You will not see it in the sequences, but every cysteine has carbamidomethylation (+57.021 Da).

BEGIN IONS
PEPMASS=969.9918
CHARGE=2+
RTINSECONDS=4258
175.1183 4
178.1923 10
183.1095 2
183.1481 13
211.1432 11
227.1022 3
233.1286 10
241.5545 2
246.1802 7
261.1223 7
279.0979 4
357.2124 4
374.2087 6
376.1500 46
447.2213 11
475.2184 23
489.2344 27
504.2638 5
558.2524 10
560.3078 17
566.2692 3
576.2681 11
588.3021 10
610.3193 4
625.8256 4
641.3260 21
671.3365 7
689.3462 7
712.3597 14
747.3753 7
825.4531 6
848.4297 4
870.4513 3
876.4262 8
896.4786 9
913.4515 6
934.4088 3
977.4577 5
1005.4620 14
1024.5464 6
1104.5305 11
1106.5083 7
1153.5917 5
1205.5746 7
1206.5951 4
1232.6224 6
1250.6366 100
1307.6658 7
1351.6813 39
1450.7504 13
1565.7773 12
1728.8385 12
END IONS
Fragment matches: y(2) at 246.1802, y(4) at 504.2638, y(5) at 641.3260, y(6) at 712.3597, y(7) at 825.4531, y(8) at 896.4786, y(9) at 1024.5464, y(10) at 1153.5917, y(11) at 1250.6366, y(11)^2+ at 625.8256, y(12) at 1351.6813, y(13) at 1450.7504, y(14) at 1565.7773, y(15) at 1728.8385, y(16)^2+ at 913.4515, b(2) at 211.1432, b(3) at 374.2087, b(4) at 489.2344, b(5) at 588.3021, b(6) at 689.3462, y(3)-H2O at 357.2124, y(11)-H2O at 1232.6224, b(6)-H2O at 671.3365, a(2) at 183.1481, a(5) at 560.3078, internal-PE at 227.1022, internal-PY-CO at 233.1286, internal-PY at 261.1223, internal-YD at 279.0979, internal-PYD at 376.1500, internal-PYDV at 475.2184, internal-PYDVT at 576.2681, internal-PEQALA at 610.3193
Sequences that fit:
  LPYDVTPEQALAHEEVK - 99%
Modifications: none | Chemical formula: C87H135N21O29 | Mass error: -2.3 ppm | Matched intensity: 79% | Bonds covered: 14 of 16 | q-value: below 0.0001 | Protein match: Ras GTPase-activating-like protein IQGAP1 (IQGAP1, P46940)

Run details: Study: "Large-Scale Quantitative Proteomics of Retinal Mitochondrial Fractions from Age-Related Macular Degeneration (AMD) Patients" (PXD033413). The sample material stems from Homo sapiens. The enzyme used for digestion was trypsin. Run on Orbitrap Fusion Lumos.